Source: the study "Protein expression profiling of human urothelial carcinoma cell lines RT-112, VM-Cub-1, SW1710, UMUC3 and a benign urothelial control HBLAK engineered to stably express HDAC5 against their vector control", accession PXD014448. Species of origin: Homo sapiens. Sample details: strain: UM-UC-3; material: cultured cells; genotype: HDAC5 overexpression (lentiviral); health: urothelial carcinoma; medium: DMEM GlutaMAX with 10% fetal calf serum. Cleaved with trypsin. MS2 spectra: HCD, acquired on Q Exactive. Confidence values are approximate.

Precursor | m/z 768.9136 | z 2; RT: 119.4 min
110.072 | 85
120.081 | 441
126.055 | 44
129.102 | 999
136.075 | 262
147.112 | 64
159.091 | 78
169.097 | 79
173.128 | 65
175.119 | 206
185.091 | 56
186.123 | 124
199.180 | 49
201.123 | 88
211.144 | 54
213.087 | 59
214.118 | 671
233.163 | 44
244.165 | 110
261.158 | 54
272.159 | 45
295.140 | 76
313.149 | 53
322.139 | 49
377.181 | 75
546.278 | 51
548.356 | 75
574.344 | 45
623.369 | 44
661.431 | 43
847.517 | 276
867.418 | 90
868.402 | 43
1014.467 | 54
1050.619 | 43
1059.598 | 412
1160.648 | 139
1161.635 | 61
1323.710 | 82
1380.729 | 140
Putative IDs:
1) [Carbamidomethyl]-VGYTPDWIFLLR - probable
Mods: carbamidomethylation on the N-terminus
Chemical formula: C75H109N17O18
Theoretical neutral mass: 1535.8137 Da
Mass error: -0.7 ppm
Explained intensity: 77%
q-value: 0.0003
Precursor neutral mass: 1535.813 Da
Labelled peaks: 175.119 is y1, 548.356 is y4, 847.517 is y6, 1059.598 is y8, 1160.648 is y9, 1323.710 is y10, 1380.729 is y11, 214.118 is b2, 377.181 is b3, 129.102 is a1, 186.123 is a2, 185.091 is internal PD-CO, 213.087 is internal PD, 233.163 is internal IF-CO, 261.158 is internal IF, 322.139 is internal GYT, 120.081 is Imm-F, 136.075 is Imm-Y, 159.091 is Imm-W